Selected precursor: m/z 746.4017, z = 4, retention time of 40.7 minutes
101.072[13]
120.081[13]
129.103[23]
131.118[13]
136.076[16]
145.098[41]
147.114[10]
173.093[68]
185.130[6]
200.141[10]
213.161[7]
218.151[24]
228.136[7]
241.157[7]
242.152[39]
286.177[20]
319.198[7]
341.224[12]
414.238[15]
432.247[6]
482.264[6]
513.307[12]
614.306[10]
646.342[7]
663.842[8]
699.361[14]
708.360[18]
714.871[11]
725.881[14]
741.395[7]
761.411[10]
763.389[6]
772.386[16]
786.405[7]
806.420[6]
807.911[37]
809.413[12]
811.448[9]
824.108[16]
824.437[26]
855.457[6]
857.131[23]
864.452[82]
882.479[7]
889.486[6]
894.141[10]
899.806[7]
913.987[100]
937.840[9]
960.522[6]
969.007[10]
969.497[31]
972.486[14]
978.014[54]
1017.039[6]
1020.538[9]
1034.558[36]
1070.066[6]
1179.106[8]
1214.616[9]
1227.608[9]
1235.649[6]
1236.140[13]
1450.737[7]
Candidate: TALQVLADTLNKYTPEYTAKITDVDAK (90%)
PTMs: none
Molecular formula: C133H216N32O45
Intensity explained: 37%
Backbone bonds with an ion: 10 of 26
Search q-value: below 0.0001
Protein: Dimethyl sulfoxide reductase DmsA (DEACI_1722, A0A8S0WHC7)
Location: 377-403
Precursor neutral mass: 2981.578 Da
Stretches of unproven order: T1-A2, A7-T14, P15-K20, I21-D23, V24-D25
Interpreted peaks: 101.072 Imm-Q, 129.103 y1-H2O, 136.076 Imm-Y, 145.098 a2, 147.114 y1, 173.093 b2, 200.141 y2-H2O, 218.151 y2, 286.177 b3, 414.238 b4, 432.247 y4, 513.307 b5, 725.881 y13^2+, 741.395 b20^3+, 761.411 y7, 786.405 y21^3+, 824.108 y22^3+, 824.437 y22^3+ M+1, 857.131 y23^3+, 899.806 y24^3+, 1179.106 y21^2+, 1235.649 y22^2+, 1236.140 y22^2+ M+1, 1450.737 y13

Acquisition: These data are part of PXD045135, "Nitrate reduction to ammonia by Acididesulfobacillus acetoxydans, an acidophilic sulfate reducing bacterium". Organism: Acididesulfobacillus acetoxydans. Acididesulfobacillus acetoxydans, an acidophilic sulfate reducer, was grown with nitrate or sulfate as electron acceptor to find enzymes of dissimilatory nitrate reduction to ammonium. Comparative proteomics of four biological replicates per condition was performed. Conditions of this sample: strain: DSM 29876; material: cells; medium: anoxic basal medium with glycerol and yeast extract; time: mid-exponential phase; treatment: nitrate as electron acceptor (20 mM nitrate). enzyme=trypsin. The fragmentation method was HCD, and the measurements were made on Orbitrap Exploris 480.